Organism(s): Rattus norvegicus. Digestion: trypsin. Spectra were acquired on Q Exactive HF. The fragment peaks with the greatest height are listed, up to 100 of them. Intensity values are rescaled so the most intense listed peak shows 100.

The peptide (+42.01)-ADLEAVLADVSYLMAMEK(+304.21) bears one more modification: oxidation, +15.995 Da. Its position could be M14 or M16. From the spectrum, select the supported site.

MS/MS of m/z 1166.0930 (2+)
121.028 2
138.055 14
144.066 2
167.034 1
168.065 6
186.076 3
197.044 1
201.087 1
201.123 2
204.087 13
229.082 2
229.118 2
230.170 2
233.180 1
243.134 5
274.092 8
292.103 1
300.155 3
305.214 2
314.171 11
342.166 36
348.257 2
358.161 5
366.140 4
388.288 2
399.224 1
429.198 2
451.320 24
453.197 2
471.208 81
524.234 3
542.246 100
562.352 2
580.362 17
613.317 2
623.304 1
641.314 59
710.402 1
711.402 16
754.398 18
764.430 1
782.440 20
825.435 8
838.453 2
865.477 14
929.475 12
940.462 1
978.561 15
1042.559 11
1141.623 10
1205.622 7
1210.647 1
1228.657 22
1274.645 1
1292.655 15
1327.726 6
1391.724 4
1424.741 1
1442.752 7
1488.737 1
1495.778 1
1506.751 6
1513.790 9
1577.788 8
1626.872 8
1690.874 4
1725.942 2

The fragment evidence, y3 at 711.402 and y4 at 782.440, agrees with M14 but not with M16. Modification site M14, peptide (+42.01)-ADLEAVLADVSYLM(+15.99)AMEK(+304.21).

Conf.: 99%
What each peak is:
b5	542.25
b4	471.21
b6	641.31
b3	342.17
y1	451.32
y8-CH4SO	1228.66
y4	782.44
b7	754.40
y2	580.36
y3	711.40
y8	1292.66
y6-CH4SO	978.56
y5-CH4SO	865.48
y5	929.48
a3	314.17
y6	1042.56
y7-CH4SO	1141.62
y11-CH4SO	1513.79
y12-CH4SO	1626.87
y11	1577.79
b8	825.44
y10-CH4SO	1442.75
y7	1205.62
y9-CH4SO	1327.73
y10	1506.75
int(DLE)	358.16
int(LE)	243.13
y12	1690.87
y9	1391.72
int(EAV)	300.16
b5-H2O	524.23
b2	229.08
int(DLEA)	429.20
b4-H2O	453.20
cleaved tag	305.21
y2-H2O	562.35
int(DL-CO)	201.12
y13-CH4SO	1725.94
int(DL)	229.12
a6	613.32
int(VLAD)	399.22
b9	940.46
b6-H2O	623.30
a2	201.09
y10-H2O	1488.74
y4-H2O	764.43
y8-H2O	1274.65